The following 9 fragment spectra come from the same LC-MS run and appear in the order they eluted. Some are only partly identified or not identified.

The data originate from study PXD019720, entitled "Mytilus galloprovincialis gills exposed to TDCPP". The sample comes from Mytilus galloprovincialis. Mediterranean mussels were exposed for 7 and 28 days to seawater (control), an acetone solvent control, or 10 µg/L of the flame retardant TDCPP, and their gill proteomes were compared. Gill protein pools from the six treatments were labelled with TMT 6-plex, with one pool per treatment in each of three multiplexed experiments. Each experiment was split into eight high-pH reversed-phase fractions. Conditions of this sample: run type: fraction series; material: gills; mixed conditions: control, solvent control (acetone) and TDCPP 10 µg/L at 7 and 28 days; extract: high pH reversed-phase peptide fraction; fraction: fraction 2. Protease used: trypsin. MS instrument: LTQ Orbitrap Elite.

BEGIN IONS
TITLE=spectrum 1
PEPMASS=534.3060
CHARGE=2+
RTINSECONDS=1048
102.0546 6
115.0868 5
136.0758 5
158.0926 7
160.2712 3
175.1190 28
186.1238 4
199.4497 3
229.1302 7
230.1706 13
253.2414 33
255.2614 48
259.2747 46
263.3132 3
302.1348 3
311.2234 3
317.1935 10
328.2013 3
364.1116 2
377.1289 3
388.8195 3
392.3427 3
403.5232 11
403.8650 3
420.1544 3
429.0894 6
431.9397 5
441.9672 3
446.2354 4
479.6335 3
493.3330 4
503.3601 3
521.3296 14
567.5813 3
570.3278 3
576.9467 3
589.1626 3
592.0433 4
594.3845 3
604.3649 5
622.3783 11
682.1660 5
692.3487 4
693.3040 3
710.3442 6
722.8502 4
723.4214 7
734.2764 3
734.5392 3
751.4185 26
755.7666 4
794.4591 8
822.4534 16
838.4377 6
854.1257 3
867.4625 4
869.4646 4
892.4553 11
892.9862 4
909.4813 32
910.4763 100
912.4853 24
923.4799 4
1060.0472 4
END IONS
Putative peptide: K(tmt)YTEAAR - likely
Peak annotations: 102.05 -> imm E; 136.08 -> imm Y; 158.09 -> y1-NH3; 175.12 -> y1; 229.13 -> y2-NH3; 230.17 -> cleaved tag; 302.13 -> TEA internal; 317.19 -> y3; 446.24 -> y4; 493.33 -> a2; 521.33 -> b2; 594.38 -> a3; 604.36 -> b3-H2O; 622.38 -> b3; 710.34 -> y6; 723.42 -> a4; 751.42 -> b4; 794.46 -> a5; 822.45 -> b5

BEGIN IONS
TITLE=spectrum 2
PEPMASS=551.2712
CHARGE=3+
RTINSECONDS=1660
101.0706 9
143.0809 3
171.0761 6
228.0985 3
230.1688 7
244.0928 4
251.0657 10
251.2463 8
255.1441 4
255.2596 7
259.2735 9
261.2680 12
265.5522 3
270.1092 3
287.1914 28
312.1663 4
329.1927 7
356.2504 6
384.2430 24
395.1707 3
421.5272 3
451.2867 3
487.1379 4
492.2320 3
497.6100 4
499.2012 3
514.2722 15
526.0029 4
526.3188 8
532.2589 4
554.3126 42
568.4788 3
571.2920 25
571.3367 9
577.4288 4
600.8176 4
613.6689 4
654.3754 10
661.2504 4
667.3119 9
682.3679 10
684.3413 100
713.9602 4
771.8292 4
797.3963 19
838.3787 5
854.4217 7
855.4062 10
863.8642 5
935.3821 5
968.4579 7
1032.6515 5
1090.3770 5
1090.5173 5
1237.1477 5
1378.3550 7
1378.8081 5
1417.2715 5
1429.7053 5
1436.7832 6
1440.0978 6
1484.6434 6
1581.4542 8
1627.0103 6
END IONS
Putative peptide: (tmt)-GPP(ox)GQDGNP(ox)GGQGPR - likely
Peak annotations: 101.07 -> imm Q; 143.08 -> P(ox)G-CO internal; 171.08 -> P(ox)G internal; 228.10 -> NP(ox) internal; 230.17 -> cleaved tag; 244.09 -> QD internal; 255.14 -> y2-NH3; 287.19 -> b1; 312.17 -> y3-NH3; 329.19 -> y3; 356.25 -> a2; 384.24 -> b2; 514.27 -> y5; 526.32 -> a4; 554.31 -> b4; 571.29 -> y6; 654.38 -> a5; 667.31 -> y7-NH3; 682.37 -> b5; 684.34 -> y7; 797.40 -> b6; 838.38 -> y9-NH3; 854.42 -> b7; 855.41 -> y9; 968.46 -> b8

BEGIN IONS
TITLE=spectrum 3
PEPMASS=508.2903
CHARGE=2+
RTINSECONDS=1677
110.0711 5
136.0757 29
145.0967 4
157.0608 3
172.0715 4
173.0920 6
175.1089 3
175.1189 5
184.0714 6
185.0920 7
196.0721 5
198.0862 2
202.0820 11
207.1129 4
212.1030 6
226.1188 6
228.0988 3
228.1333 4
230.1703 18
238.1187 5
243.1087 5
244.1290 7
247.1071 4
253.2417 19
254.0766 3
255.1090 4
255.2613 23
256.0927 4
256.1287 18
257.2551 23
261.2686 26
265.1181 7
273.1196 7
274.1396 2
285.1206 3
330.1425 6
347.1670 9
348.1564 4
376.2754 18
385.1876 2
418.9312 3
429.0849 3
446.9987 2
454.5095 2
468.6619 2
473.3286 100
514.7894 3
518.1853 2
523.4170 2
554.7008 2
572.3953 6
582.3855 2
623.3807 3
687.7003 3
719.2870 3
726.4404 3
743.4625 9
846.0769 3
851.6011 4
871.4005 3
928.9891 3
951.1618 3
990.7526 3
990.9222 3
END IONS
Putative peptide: NSAGNVPK(tmt) - near certain
PTMs: a TMT 6/10/11-plex tag on K8
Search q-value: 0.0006
Stretches of unproven order: N1-S2
Peak annotations: 184.07 -> b2-H2O; 202.08 -> b2; 230.17 -> cleaved tag; 243.11 -> AGN internal; 255.11 -> b3-H2O; 256.09 -> b3-NH3; 273.12 -> b3; 330.14 -> b4; 376.28 -> y1; 473.33 -> y2; 572.40 -> y3; 726.44 -> y5-NH3; 743.46 -> y5

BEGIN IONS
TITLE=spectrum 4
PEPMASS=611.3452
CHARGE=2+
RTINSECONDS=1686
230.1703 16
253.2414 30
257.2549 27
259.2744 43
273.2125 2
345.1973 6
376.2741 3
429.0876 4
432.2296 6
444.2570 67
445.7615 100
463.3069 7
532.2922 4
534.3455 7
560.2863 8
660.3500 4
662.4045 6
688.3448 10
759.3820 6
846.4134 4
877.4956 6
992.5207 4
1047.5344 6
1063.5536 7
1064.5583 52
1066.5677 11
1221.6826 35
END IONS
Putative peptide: (tmt)-N(deam)SQQASK(tmt) - very likely
PTMs: a TMT 6/10/11-plex tag on the N-terminus, deamidation on N1 and a TMT 6/10/11-plex tag on K7
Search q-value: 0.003
Stretches of unproven order: none
Peak annotations: 230.17 -> cleaved tag; 345.20 -> b1; 376.27 -> y1; 432.23 -> b2; 463.31 -> y2; 532.29 -> a3; 534.35 -> y3; 560.29 -> b3; 660.35 -> a4; 662.40 -> y4; 688.34 -> b4; 759.38 -> b5; 846.41 -> b6; 877.50 -> y6; 1221.68 -> p

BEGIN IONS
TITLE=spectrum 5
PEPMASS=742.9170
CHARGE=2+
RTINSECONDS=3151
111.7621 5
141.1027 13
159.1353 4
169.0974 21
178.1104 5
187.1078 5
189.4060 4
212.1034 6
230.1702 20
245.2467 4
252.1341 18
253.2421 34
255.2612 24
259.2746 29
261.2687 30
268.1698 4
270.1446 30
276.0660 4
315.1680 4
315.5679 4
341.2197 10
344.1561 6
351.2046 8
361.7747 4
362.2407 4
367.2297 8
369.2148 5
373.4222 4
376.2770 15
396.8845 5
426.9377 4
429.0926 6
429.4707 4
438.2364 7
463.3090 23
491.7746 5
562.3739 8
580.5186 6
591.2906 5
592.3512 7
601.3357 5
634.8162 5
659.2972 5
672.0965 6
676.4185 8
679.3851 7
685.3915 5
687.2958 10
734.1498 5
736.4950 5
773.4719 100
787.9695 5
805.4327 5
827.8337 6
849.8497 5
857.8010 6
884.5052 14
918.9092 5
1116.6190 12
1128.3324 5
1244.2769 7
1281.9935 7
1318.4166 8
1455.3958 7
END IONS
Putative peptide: PATVSQQPNVSK(tmt) - near certain
PTMs: a TMT 6/10/11-plex tag on K12
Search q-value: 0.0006
From protein: Uncharacterized protein (MGAL_10B044163, A0A8B6CM42)
Organism: Mytilus galloprovincialis
Stretches of unproven order: P1-A2, S5-Q7
Peak annotations: 141.10 -> a2; 169.10 -> b2; 187.11 -> VS internal; 212.10 -> PN internal; 230.17 -> cleaved tag; 252.13 -> b3-H2O; 270.14 -> b3; 315.17 -> VSQ internal; 341.22 -> a4; 344.16 -> SQQ internal; 351.20 -> b4-H2O; 369.21 -> b4; 376.28 -> y1; 438.24 -> b5-H2O; 463.31 -> y2; 562.37 -> y3; 676.42 -> y4; 685.39 -> y11-H2O++; 773.47 -> y5; 884.51 -> y6-NH3; 1116.62 -> y8

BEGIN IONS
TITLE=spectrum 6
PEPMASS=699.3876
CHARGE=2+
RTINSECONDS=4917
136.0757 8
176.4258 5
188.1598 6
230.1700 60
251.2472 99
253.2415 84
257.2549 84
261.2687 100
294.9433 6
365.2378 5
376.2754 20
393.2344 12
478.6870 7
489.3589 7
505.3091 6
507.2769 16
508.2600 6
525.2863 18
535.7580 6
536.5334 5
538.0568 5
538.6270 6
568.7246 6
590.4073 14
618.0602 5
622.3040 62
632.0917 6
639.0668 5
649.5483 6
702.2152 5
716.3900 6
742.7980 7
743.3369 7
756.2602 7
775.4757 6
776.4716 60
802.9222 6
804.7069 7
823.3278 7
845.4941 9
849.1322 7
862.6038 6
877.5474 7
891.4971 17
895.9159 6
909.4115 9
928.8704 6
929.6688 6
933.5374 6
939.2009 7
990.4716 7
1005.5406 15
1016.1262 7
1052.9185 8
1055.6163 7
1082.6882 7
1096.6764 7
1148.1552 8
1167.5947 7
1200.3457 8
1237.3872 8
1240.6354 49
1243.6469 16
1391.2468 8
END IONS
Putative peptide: (tmt)-YNN(deam)GETIK(tmt) - near certain
PTMs: a TMT 6/10/11-plex tag on the N-terminus, deamidation on N3 and a TMT 6/10/11-plex tag on K8
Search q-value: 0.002
From protein: SCO-spondin (MGAL_10B040589, A0A8B6DPQ0)
Organism: Mytilus galloprovincialis
Stretches of unproven order: G4-E5
Peak annotations: 136.08 -> imm Y; 230.17 -> cleaved tag; 365.24 -> a1; 376.28 -> y1; 393.23 -> b1; 489.36 -> y2; 507.28 -> b2; 590.41 -> y3; 622.30 -> b3; 776.47 -> y5; 891.50 -> y6; 909.41 -> b6; 1005.54 -> y7

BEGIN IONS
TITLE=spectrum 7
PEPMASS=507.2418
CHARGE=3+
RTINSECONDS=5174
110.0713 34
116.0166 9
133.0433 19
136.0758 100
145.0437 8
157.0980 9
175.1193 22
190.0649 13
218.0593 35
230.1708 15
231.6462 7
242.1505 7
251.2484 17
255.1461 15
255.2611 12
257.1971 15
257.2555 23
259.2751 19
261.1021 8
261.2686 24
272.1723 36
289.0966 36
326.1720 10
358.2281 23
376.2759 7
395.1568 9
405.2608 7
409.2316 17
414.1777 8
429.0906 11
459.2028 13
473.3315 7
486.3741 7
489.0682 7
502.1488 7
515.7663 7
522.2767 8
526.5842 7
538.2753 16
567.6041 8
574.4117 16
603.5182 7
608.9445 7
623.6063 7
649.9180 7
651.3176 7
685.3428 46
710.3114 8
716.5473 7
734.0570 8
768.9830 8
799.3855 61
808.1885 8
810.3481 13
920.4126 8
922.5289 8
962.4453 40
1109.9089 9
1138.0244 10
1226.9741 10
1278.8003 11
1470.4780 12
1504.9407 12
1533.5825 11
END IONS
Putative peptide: C(cam)GALGVYNFEHPR - near certain
PTMs: carbamidomethylation on C1
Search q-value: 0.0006
Stretches of unproven order: C1-G2, L4-G5
Peak annotations: 110.07 -> imm H; 133.04 -> a1; 136.08 -> imm Y; 157.10 -> GV internal; 175.12 -> y1; 190.06 -> a2; 218.06 -> b2; 242.15 -> GAL internal; 255.15 -> y2-NH3; 261.10 -> a3; 272.17 -> y2; 289.10 -> b3; 409.23 -> y3; 414.18 -> FEH internal; 459.20 -> b5; 538.28 -> y4; 685.34 -> y5; 799.39 -> y6; 962.45 -> y7

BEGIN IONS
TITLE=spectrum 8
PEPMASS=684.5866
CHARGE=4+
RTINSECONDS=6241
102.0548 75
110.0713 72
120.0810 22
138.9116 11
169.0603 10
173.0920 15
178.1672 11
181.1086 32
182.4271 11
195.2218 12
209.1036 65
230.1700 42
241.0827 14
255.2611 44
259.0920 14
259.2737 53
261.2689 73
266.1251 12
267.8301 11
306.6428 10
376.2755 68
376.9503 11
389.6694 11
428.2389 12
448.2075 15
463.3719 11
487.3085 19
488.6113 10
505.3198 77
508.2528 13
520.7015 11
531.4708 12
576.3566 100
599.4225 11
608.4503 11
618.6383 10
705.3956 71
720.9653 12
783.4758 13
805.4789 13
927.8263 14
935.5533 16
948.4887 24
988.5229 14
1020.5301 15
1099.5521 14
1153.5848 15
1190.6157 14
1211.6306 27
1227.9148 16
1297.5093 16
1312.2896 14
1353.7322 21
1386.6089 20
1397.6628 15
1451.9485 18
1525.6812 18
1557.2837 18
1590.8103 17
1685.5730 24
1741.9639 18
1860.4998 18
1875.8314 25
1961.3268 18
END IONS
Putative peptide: HAGIEMAK(tmt)EEFGEEGGEEAEK(tmt) - very likely
PTMs: a TMT 6/10/11-plex tag on K8 and a TMT 6/10/11-plex tag on K21
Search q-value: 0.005
From protein: Uncharacterized protein (MGAL_10B083169, A0A8B6CU91)
Organism: Mytilus galloprovincialis
Stretches of unproven order: H1-A2, I4-E5, M6-E14, G15-E17
Peak annotations: 102.05 -> imm E; 110.07 -> imm H; 120.08 -> imm F; 181.11 -> a2; 209.10 -> b2; 230.17 -> cleaved tag; 266.13 -> b3; 376.28 -> y1; 487.31 -> y2-H2O; 505.32 -> y2; 508.25 -> b5; 576.36 -> y3; 705.40 -> y4; 948.49 -> y7

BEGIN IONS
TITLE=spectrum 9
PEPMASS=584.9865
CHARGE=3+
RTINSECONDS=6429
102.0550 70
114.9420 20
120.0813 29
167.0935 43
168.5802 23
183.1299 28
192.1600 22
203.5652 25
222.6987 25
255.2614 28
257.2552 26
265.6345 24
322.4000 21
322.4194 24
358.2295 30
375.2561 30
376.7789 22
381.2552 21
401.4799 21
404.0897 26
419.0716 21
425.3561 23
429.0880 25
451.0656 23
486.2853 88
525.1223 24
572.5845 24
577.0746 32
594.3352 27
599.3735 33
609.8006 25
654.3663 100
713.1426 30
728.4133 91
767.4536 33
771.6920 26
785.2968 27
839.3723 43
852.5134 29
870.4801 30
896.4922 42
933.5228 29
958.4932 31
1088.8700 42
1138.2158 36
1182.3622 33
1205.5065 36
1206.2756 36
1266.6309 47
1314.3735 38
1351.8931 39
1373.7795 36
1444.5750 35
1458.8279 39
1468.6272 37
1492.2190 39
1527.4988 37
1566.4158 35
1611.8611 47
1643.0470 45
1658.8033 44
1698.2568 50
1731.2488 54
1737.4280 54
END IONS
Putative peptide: (tmt)-QQLEEEITAIH(cam)R - likely
Peak annotations: 102.06 -> imm E; 358.23 -> b1; 486.29 -> b2; 599.37 -> b3; 654.37 -> y5; 728.41 -> b4; 767.45 -> y6; 896.49 -> y7